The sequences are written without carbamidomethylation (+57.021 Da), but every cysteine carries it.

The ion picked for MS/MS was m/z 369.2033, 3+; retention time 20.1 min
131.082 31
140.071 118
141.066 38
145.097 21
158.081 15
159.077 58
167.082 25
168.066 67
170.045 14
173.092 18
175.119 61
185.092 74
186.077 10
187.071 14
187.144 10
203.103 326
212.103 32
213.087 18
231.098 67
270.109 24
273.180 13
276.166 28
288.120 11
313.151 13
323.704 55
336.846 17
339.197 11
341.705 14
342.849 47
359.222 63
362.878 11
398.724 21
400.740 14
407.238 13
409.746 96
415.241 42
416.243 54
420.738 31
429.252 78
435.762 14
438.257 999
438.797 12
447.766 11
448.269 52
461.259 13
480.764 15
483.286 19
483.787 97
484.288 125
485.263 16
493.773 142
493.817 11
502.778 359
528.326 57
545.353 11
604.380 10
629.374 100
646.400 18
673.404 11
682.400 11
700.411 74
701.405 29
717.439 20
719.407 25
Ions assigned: internal GT-CO = 131.08; internal GT-H2O = 141.07; internal TA-CO = 145.10; internal GT = 159.08; internal TA = 173.09; y1 = 175.12; internal EG = 187.07; a2 = 203.10; b2-H2O = 213.09; b2 = 231.10; b3-H2O = 270.11; y4++ = 273.18; y2 = 276.17; b3 = 288.12; y5++ = 323.70; y6++ = 359.22; y7-H2O++ = 400.74; y7++ = 409.75; y3-NH3 = 415.24; y8-H2O++ = 429.25; y8++ = 438.26; y9-H2O++ = 493.77; y9++ = 502.78; y4-NH3 = 528.33; y4 = 545.35; y5-NH3 = 629.37; y5 = 646.40; y6-NH3 = 700.41; y6 = 717.44
Proposed sequence: TEGTATIRTR 99%
PTMs: none; Calculated monoisotopic mass: 1104.5887 Da; Precursor mass error: -0.6 ppm; Protein's organism: Trichoplusia ni; Precursor neutral mass: 1104.588 Da; Peptide ends: one end was not made by the enzyme; Residues the ladder does not order: I7-R8

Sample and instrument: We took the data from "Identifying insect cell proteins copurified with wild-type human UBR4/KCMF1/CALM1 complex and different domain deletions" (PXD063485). The sample analysed here came from Trichoplusia ni. Sample conditions: strain: High Five cells; material: purified recombinant human UBR4/KCMF1/CALM1 complex with copurified insect proteins; extract: HisTrap affinity and size-exclusion purification. Cleavage enzyme: Asp-N. Instrument used: Orbitrap Exploris 480. Fragmentation used: HCD.